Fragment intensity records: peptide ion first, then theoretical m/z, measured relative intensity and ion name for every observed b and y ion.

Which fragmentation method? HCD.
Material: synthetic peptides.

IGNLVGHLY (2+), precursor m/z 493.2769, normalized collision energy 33
171.113  47 = b(2)
182.081  49 = y(1)
285.156  100 = b(3)
294.661  2 = y(5)(2+)
295.165  15 = y(2)
346.198  3 = b(7)(2+)
351.203  3 = y(6)(2+)
398.240  10 = b(4)
432.224  42 = y(3)
489.246  81 = y(4)
497.308  3 = b(5)
588.314  70 = y(5)
691.389  49 = b(7)
701.398  21 = y(6)
815.441  23 = y(7)
872.462  83 = y(8)

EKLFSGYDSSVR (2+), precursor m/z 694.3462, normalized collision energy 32
175.119  12 = y(1)
258.145  25 = b(2)
274.187  2 = y(2)
361.219  3 = y(3)
371.229  58 = b(3)
448.251  37 = y(4)
518.297  11 = b(4)
563.278  11 = y(5)
605.329  2 = b(5)
629.825  14 = y(11)(2+)
726.342  9 = y(6)
783.363  45 = y(7)
870.395  94 = y(8)
940.441  2 = b(8)
1017.464  100 = y(9)
1130.548  73 = y(10)

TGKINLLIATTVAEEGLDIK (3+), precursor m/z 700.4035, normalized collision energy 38
147.113  44 = y(1)
159.076  9 = b(2)
260.197  64 = y(2)
287.171  15 = b(3)
370.737  16 = b(7)(2+)
375.224  33 = y(3)
400.255  24 = b(4)
427.279  9 = b(8)(2+)
462.797  3 = b(9)(2+)
488.308  9 = y(4)
514.298  19 = b(5)
545.329  41 = y(5)
627.382  84 = b(6)
674.372  34 = y(6)
740.466  100 = b(7)
803.415  35 = y(7)
853.551  33 = b(8)
874.452  74 = y(8)
924.588  14 = b(9)
973.520  24 = y(9)
1074.568  15 = y(10)
1175.615  5 = y(11)
1246.652  4 = y(12)

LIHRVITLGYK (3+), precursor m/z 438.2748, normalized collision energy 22
147.113  3 = y(1)
227.175  9 = b(2)
260.671  2 = b(4)(2+)
310.206  3 = b(5)(2+)
364.234  2 = b(3)
366.748  5 = b(6)(2+)
367.198  1 = y(3)
417.271  2 = b(7)(2+)
475.295  5 = y(8)(2+)
480.282  2 = y(4)
502.324  3 = b(9)(2+)
543.825  100 = y(9)(2+)
581.329  7 = y(5)
600.367  15 = y(10)(2+)
619.404  2 = b(5)
694.413  2 = y(6)
1003.641  1 = b(9)

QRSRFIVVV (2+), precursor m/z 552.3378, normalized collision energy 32
118.086  19 = y(1)
217.155  49 = y(2)
264.654  16 = b(4)(2+)
285.167  10 = b(2)
316.223  3 = y(3)
338.188  12 = b(5)(2+)
394.730  19 = b(6)(2+)
444.264  73 = b(7)(2+)
488.309  11 = y(8)(2+)
493.798  100 = b(8)(2+)
528.300  5 = b(4)
732.477  4 = y(6)
819.509  27 = y(7)
887.521  6 = b(7)

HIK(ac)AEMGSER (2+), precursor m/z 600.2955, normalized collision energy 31
175.119  8 = y(1)
251.150  41 = b(2)
421.256  7 = b(3)
448.215  3 = y(4)
475.224  1 = y(8)(2+)
492.293  3 = b(4)
531.766  5 = y(9)(2+)
579.255  9 = y(5)
621.336  3 = b(5)
708.298  6 = y(6)
752.376  1 = b(6)
779.335  32 = y(7)
896.429  1 = b(8)
949.441  100 = y(8)
1025.472  1 = b(9)
1062.525  31 = y(9)

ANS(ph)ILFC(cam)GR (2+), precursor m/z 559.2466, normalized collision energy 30
175.119  6 = y(1)
186.087  17 = b(2)
232.140  8 = y(2)
326.665  6 = y(5)(2+)
353.086  9 = b(3)
392.171  27 = y(3)
523.728  1 = y(8)(2+)
539.240  82 = y(4)
652.324  100 = y(5)
765.408  18 = y(6)
932.406  8 = y(7)

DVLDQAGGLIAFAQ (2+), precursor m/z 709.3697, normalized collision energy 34
147.076  100 = y(1)
215.103  30 = b(2)
218.114  73 = y(2)
328.187  9 = b(3)
365.182  11 = y(3)
436.219  6 = y(4)
443.214  6 = b(4)
549.303  2 = y(5)
571.272  4 = b(5)
642.309  8 = b(6)
699.331  2 = b(7)
756.352  10 = b(8)
869.436  14 = b(9)
982.520  4 = b(10)
1053.557  3 = b(11)

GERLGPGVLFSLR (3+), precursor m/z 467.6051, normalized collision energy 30
175.119  10 = y(1)
261.655  4 = y(4)(2+)
288.203  5 = y(2)
305.669  2 = b(6)(2+)
318.197  4 = y(5)(2+)
334.180  6 = b(7)(2+)
343.172  2 = b(3)
375.235  42 = y(3)
383.714  7 = b(8)(2+)
456.257  2 = b(4)
513.278  10 = b(5)
522.303  100 = y(4)
607.872  2 = y(11)(2+)
635.388  50 = y(5)
667.352  46 = b(7)
734.456  4 = y(6)
766.421  51 = b(8)
791.477  6 = y(7)
879.505  9 = b(9)

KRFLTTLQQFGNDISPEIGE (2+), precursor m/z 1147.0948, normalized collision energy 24
205.082  1 = y(2)
285.203  3 = b(2)
318.166  5 = y(3)
544.261  74 = y(5)
545.356  4 = b(4)
631.293  35 = y(6)
646.404  2 = b(5)
744.377  11 = y(7)
775.410  7 = b(13)(2+)
831.952  7 = b(14)(2+)
860.535  8 = b(7)
875.468  16 = b(15)(2+)
923.994  4 = b(16)(2+)
988.515  45 = b(17)(2+)
1030.469  6 = y(10)
1045.057  100 = b(18)(2+)
1073.568  23 = b(19)(2+)
1083.047  5 = y(19)(2+)
1116.652  9 = b(9)
1177.537  6 = y(11)
1263.721  7 = b(10)
1305.596  2 = y(12)
1433.654  2 = y(13)
1549.812  3 = b(13)

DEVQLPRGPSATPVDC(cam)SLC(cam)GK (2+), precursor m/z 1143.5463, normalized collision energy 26
204.134  8 = y(2)
344.145  8 = b(3)
364.165  30 = y(3)
472.204  16 = b(4)
564.281  9 = y(5)
585.288  10 = b(5)
724.312  66 = y(6)
838.442  12 = b(7)
839.339  12 = y(7)
851.406  40 = y(16)(2+)
907.948  14 = y(17)(2+)
971.977  9 = y(18)(2+)
1021.512  53 = y(19)(2+)
1035.460  47 = y(9)
1041.983  8 = b(19)(2+)
1086.033  100 = y(20)(2+)
1136.507  12 = y(10)
1150.585  18 = b(11)
1251.633  34 = b(12)
1447.754  22 = b(14)
1562.781  53 = b(15)
1701.805  29 = y(16)
1922.928  13 = b(18)

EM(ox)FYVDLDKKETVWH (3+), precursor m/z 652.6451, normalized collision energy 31
156.077  100 = y(1)
277.085  12 = b(2)
342.156  19 = y(2)
400.208  4 = y(6)(2+)
424.154  3 = b(3)
441.224  3 = y(3)
464.256  12 = y(7)(2+)
521.769  4 = y(8)(2+)
542.272  4 = y(4)
578.311  11 = y(9)(2+)
587.217  1 = b(4)
635.825  23 = y(10)(2+)
671.315  7 = y(5)
685.359  36 = y(11)(2+)
766.891  26 = y(12)(2+)
799.410  8 = y(6)
840.425  27 = y(13)(2+)
927.505  4 = y(7)
1042.532  2 = y(8)
1155.616  1 = y(9)
1270.643  4 = y(10)

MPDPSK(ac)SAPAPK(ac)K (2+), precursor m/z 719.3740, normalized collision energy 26
147.113  14 = y(1)
229.101  14 = b(2)
317.218  7 = y(2)
344.127  47 = b(3)
414.271  91 = y(3)
441.180  2 = b(4)
455.771  2 = y(8)(2+)
485.308  2 = y(4)
547.814  84 = y(10)(2+)
582.361  46 = y(5)
605.327  32 = y(11)(2+)
653.398  15 = y(6)
653.854  100 = y(12)(2+)
698.318  10 = b(6)
740.430  34 = y(7)
785.350  5 = b(7)
856.387  20 = b(8)
910.536  12 = y(8)
997.568  6 = y(9)
1024.477  53 = b(10)
1094.620  71 = y(10)
1209.647  30 = y(11)
1291.635  11 = b(12)
1306.700  9 = y(12)

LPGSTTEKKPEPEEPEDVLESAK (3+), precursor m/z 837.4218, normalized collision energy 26
584.814  33 = b(11)(2+)
671.822  100 = y(12)(2+)
762.383  100 = b(14)(2+)
987.499  100 = y(9)
1150.561  67 = y(21)(2+)
1342.637  33 = y(12)